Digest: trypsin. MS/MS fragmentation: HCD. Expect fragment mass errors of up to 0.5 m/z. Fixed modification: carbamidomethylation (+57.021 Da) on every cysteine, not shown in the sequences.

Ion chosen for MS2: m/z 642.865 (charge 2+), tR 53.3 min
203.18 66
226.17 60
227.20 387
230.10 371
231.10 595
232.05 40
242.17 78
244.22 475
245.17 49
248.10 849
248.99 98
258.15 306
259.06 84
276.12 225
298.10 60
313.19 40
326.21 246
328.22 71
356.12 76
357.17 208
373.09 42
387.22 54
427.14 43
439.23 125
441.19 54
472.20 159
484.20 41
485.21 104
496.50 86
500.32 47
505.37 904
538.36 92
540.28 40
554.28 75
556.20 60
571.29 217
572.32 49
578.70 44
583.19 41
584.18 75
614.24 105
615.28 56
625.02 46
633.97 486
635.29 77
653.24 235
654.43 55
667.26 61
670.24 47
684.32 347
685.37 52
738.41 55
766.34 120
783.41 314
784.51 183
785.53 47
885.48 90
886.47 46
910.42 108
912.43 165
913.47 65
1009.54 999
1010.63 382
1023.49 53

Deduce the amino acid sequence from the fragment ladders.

Precursor: m/z 642.865; charge: 2+; neutral mass: 1283.715 Da.

y series (read from the C-terminus; start 19.018, water plus a proton):
y2 244.22: +225.20 = a gap consistent with K/Q + P
y3 357.17: +112.95 = L/I
y4 472.20: +115.03 = D
y5 571.29: +99.09 = V
y6 684.32: +113.03 = L/I
y7 783.41: +99.09 = V
y8 912.43: +129.02 = E
y9 1009.54: +97.11 = P
Spacing between the final y ion and MH+: 275.18 = a gap consistent with C(+57.02) + D, or F + K/Q, or K/Q + M(+15.99)

b ions: N-terminus first, starting mass one proton (1.007):
b2 276.12: +275.11 = a gap consistent with C(+57.02) + D, or F + K/Q, or K/Q + M(+15.99)
b3 373.09: +96.97 = P

Result: [275.11 Da]PEVLVDL[225.20 Da], incomplete where a mass is shown. Any L could be I.

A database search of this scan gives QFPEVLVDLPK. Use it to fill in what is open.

QF accounts for the 275.11 gap (calc. 275.127).
PK accounts for the 225.20 gap (calc. 225.148).
Calculated mass 1283.713 Da; observed 1283.715 Da.

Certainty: 0.99
Peak assignments: 244.22 [y2 +PK], 357.17 [y3 +L], 472.20 [y4 +D], 571.29 [y5 +V], 684.32 [y6 +L], 783.41 [y7 +V], 912.43 [y8 +E], 1009.54 [y9 +P], 505.37 [y9(2+)], 276.12 [b2 +QF], 373.09 [b3 +P], 226.17 [y2-H2O], 554.28 [y5-NH3], 667.26 [y6-NH3], 766.34 [y7-NH3], 258.15 [b2-H2O], 356.12 [b3-NH3], 484.20 [b4-H2O], 485.21 [b4-NH3], 583.19 [b5-H2O], 584.18 [b5-NH3], 910.42 [b8-H2O], 1023.49 [b9-H2O], 248.10 [a2], 633.97 [parent-H2O(2+)], 572.32 [y5 isotope], 685.37 [y6 isotope], 784.51 [y7 isotope], 913.47 [y8 isotope], 1010.63 [y9 isotope]